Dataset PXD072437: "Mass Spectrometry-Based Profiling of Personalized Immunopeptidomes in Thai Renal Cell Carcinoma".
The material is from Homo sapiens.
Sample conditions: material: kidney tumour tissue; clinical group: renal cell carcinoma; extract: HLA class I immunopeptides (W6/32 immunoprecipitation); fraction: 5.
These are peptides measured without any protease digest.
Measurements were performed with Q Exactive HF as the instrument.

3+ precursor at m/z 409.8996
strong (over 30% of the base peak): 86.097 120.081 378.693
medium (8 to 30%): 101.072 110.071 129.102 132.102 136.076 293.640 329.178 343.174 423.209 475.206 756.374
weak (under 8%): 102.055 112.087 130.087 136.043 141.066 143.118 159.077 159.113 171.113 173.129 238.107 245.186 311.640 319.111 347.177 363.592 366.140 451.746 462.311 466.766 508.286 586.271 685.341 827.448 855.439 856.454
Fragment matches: immonium L/I 86.097, immonium Q 101.072, immonium E 102.055, immonium H 110.071, immonium R-17 112.087, y1 132.102, immonium Y 136.076, int VA-28 143.118, int VA 171.113, y2 245.186, b4^2+ 293.640, b5^2+ 343.174, b6^2+ 378.693, b3 423.209, b4 586.271, b5 685.341, b6 756.374, a7 827.448, b7 855.439
Rank 1: REHYVAVQLL
Chance of being right: 0.99
Mods: none | Calculated mass: 1226.6772 Da | Precursor mass error: -0.2 ppm | Backbone bonds with an ion: 7 of 9 | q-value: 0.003 | Species: Homo sapiens | Measured neutral mass: 1226.677 Da